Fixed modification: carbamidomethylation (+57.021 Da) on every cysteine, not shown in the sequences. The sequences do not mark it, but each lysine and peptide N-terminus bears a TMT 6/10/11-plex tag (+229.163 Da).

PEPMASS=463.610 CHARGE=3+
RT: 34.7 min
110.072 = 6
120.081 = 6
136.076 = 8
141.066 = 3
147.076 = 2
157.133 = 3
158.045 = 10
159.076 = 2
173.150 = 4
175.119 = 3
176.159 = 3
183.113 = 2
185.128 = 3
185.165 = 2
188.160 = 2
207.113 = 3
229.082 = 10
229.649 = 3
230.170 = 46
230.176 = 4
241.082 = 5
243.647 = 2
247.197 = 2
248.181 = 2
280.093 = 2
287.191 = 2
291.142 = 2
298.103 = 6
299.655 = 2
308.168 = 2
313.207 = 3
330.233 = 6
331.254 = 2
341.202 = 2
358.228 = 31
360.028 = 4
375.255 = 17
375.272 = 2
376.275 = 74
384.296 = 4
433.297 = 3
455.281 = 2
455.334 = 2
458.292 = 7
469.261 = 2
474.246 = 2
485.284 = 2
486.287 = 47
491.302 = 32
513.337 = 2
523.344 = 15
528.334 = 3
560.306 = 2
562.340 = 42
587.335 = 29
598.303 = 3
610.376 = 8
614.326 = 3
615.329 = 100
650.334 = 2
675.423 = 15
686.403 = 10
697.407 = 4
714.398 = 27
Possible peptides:
- QQEVIADK [0.99]
Bonds covered: 7 of 7
Organism: Homo sapiens
Labelled peaks: IA-CO internal at 157.133, IA internal at 185.128, cleaved tag at 230.170, a1 at 330.233, b1 at 358.228, y1 at 376.275, a2 at 458.292, b2-NH3 at 469.261, b2 at 486.287, y2 at 491.302, y3 at 562.340, a3 at 587.335, b3-NH3 at 598.303, b3 at 615.329, y4 at 675.423, a4 at 686.403, b4 at 714.398

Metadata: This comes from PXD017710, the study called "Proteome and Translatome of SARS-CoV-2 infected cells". Source species: Homo sapiens. Sample details: run type: fraction series; material: cells; fraction: 2. Protein cleavage by trypsin. How were the spectra acquired? On Q Exactive HF, using HCD.